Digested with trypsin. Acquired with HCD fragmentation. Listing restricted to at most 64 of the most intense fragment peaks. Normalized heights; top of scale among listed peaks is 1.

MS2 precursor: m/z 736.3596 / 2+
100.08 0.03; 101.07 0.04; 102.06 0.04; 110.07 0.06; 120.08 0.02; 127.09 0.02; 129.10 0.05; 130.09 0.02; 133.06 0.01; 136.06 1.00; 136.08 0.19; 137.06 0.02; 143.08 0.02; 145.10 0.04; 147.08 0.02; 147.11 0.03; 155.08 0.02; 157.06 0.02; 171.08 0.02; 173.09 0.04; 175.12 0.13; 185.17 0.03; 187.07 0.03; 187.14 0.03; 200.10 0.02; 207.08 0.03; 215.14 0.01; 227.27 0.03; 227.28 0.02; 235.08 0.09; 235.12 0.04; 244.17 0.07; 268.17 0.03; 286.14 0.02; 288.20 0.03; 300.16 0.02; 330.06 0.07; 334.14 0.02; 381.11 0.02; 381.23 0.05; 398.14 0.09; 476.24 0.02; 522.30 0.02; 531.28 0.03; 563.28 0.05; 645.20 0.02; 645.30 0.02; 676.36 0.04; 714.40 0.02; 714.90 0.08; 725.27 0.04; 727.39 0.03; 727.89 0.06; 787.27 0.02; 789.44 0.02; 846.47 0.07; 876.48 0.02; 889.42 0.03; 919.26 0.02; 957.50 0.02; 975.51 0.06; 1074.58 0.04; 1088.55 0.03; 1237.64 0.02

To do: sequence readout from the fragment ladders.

At charge 2+, a precursor m/z of 736.3596 gives a neutral mass of 1470.705 Da.

We read the y series from the C-terminus, starting from water plus a proton (19.018):
y1 147.11: +128.09 = K
y(n) 476.24: +329.13 = a gap, left open
y(n) 563.28: +87.04 = S
y(n) 676.36: +113.08 = L/I
y(n) 789.44: +113.08 = L/I
y(n) 846.47: +57.03 = G
y(n) 975.51: +129.04 = E
y(n) 1074.58: +99.07 = V
y(n) 1237.64: +163.06 = Y
How far from the last y ion to MH+? 234.07 = a gap that may be M(+15.99) + S (this step gives no order)

For the b series, read from the N-terminus and start from a proton (1.007):
b2 235.08: +234.07 = a gap that may be M(+15.99) + S (this step gives no order)
b3 398.14: +163.06 = Y

These singly charged ions give only part of the sequence: [234.07]YVEGLLS[329.13]K. L stands for leucine or isoleucine, which have the same mass.

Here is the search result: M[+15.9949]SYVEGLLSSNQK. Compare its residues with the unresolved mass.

234.07 Da is M[+15.9949]S, whose residues add up to 234.067.
329.13 Da is SNQ, whose residues add up to 329.134.
The whole peptide comes to 1470.702 Da, against 1470.705 measured.

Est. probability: 99%
Peak assignments: 101.07 (Imm-Q); 102.06 (Imm-E); 129.10 (y1-H2O); 130.09 (y1-NH3); 136.08 (Imm-Y); 147.11 (y1); 171.08 (b2-CH4SO); 207.08 (a2); 235.08 (b2); 286.14 (internal VEG); 300.16 (internal EGL); 334.14 (b3-CH4SO); 398.14 (b3); 476.24 (y4); 563.28 (y5); 676.36 (y6); 789.44 (y7); 846.47 (y8); 957.50 (y9-H2O); 975.51 (y9); 1074.58 (y10); 1237.64 (y11)